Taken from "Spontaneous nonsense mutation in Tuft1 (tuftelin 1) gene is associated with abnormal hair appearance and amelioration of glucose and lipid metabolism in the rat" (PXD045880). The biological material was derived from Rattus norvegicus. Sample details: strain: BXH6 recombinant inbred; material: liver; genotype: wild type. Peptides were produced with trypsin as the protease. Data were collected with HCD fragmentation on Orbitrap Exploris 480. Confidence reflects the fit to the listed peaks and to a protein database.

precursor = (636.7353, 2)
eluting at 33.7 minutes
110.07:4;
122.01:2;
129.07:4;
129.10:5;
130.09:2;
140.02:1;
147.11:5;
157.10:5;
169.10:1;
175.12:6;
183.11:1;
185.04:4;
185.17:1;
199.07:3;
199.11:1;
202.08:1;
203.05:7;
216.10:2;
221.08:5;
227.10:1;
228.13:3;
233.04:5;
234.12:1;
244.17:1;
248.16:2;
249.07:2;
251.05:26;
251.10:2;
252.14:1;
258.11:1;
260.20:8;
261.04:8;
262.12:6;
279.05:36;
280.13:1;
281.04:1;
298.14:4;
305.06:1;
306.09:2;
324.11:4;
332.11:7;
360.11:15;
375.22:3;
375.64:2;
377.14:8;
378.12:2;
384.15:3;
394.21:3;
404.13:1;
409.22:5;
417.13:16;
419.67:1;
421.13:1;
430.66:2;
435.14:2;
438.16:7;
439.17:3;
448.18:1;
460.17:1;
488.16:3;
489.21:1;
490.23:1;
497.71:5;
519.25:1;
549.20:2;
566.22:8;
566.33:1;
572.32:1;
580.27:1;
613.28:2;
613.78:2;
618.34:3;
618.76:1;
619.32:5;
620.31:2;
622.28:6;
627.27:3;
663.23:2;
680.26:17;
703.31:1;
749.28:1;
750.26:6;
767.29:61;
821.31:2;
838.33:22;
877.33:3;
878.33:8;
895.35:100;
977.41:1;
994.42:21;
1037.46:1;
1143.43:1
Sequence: EC[Methylthio]VGASNQNC[Methylthio]R - 99%
PTMs: methylthio (MMTS) blocking on C2 and methylthio (MMTS) blocking on C10
Chemical formula: C45H77N17O18S4
Precursor error: +3.5 ppm
Matched intensity: 75%
Bond coverage: 9 of 10
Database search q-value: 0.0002
Neutral mass: 1271.456 Da
Residues whose order the peaks leave open: E1-C2
Identified fragments:
- 175.12: y1
- 324.11: y2
- 438.16: y3
- 566.22: y4
- 680.26: y5
- 767.29: y6
- 384.15: y6^2
- 838.33: y7
- 419.67: y7^2
- 895.35: y8
- 448.18: y8^2
- 994.42: y9
- 497.71: y9^2
- 279.05: b2
- 378.12: b3
- 435.14: b4
- 421.13: y3-NH3
- 663.23: y5-NH3
- 749.28: y6-H2O
- 750.26: y6-NH3
- 375.64: y6-NH3^2
- 878.33: y8-NH3
- 439.17: y8-H2O^2
- 261.04: b2-H2O
- 360.11: b3-H2O
- 417.13: b4-H2O
- 488.16: b5-H2O
- 251.05: a2
- 129.07: internal-GA
- 129.10: internal-VG-CO
- 157.10: internal-VG
- 202.08: internal-SN
- 216.10: internal-GAS
- 221.08: internal-C[Methylthio]V-CO
- 228.13: internal-VGA
- 249.07: internal-C[Methylthio]V
- 306.09: internal-C[Methylthio]VG